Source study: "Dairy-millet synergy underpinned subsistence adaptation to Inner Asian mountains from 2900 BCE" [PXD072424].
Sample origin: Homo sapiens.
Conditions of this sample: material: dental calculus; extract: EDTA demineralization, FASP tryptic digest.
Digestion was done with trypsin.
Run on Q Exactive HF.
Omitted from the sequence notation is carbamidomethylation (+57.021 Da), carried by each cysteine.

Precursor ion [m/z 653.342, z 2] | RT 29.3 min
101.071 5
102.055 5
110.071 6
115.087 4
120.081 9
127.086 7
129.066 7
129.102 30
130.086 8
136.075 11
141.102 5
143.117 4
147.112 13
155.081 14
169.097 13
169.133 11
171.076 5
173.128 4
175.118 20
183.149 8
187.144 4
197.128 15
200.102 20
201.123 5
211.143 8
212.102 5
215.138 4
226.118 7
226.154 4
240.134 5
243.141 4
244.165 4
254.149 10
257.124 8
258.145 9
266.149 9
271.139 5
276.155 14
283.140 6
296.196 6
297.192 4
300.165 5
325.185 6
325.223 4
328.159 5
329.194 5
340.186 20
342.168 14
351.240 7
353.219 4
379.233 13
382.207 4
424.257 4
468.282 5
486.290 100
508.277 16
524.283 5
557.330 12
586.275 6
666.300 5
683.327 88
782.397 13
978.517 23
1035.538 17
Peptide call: GAAAGPVVPPCPGR [99%]
Molecular formula: C56H92N18O16S | Theoretical neutral mass: 1304.6659 Da | Backbone bonds with an ion: 9 of 13 | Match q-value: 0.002 | Organism: Homo sapiens | Measured neutral mass: 1304.669 Da | Peptide ends: one end was not made by the enzyme
Explained peaks:
  101.071 a2
  129.066 b2
  175.118 y1
  200.102 b3
  226.118 int AGP
  254.149 int GPV
  271.139 b4
  296.196 int PVV
  300.165 a5
  325.185 int AGPV
  328.159 b5
  329.194 y3
  353.219 int GPVV
  524.283 b7
  586.275 y5
  666.300 y6-NH3
  683.327 y6
  782.397 y7
  978.517 y9
  1035.538 y10